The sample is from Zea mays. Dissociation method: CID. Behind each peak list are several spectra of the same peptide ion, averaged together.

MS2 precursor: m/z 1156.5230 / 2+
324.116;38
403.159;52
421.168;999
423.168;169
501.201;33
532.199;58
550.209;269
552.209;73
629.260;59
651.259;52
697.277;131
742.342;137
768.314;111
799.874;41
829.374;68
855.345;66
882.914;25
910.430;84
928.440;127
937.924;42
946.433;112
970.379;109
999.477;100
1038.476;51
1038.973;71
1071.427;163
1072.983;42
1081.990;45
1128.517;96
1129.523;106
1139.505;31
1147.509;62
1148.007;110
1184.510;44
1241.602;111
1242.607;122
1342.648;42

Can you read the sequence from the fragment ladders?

The neutral mass is 2311.031 Da for the 2+ precursor at m/z 1156.5230.

y series read C-terminus first; origin at water plus a proton (19.018):
y ion 324.116: +305.098 = a stretch that the mass alone does not identify
y ion 421.168: +97.052 = P
y ion 550.209: +129.041 = E
y ion 697.277: +147.068 = F
y ion 768.314: +71.037 = A
y ion 855.345: +87.031 = S
y ion 970.379: +115.034 = maybe D
y ion 1184.510: +214.131 = tentatively L/I + T, order unknown
Gap from the last y ion to MH+: 1127.53 = a stretch that the mass alone does not identify

The b-ion series, read from the N-terminus, with a start of 1.007 (one proton):
b ion 501.201: +500.194 = a stretch that the mass alone does not identify
b ion 629.260: +128.059 = Q
b ion 742.342: +113.082 = L/I
b ion 829.374: +87.032 = S
b ion 928.440: +99.066 = V
b ion 999.477: +71.037 = A
b ion 1128.517: +129.040 = E
b ion 1241.602: +113.085 = L/I
b ion 1342.648: +101.046 = T

These steps get as far as [500.194 Da]QLSVAELT[115.034 Da]SAFEP[305.098 Da], leaving the gaps open. L is written for L/I.

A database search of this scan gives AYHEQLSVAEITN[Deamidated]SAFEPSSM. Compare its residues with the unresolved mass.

- AYHE: calculated 500.202, observed 500.194
- N[Deamidated]: calculated 115.027, observed 115.034
- SSM: calculated 305.105, observed 305.098
Whole peptide: calculated 2311.031 Da, measured 2311.031.

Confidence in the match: 0.99
Explained peaks: 324.116 (y(3)), 403.159 (y(4)-H2O), 421.168 (y(4)), 501.201 (b(4)), 532.199 (y(5)-H2O), 550.209 (y(5)), 629.260 (b(5)), 697.277 (y(6)), 742.342 (b(6)), 768.314 (y(7)), 829.374 (b(7)), 855.345 (y(8)), 910.430 (b(8)-H2O), 928.440 (b(8)), 946.433 (b(17)^2), 970.379 (y(9)), 999.477 (b(9)), 1038.476 (b(19)^2), 1038.973 (b(19)^2+i), 1072.983 (b(20)-H2O^2), 1081.990 (b(20)^2), 1128.517 (b(10)), 1129.523 (b(10)+i), 1147.509 (parent-H2O^2), 1148.007 (parent-H2O^2+i), 1184.510 (y(11)), 1241.602 (b(11)), 1242.607 (b(11)+i), 1342.648 (b(12))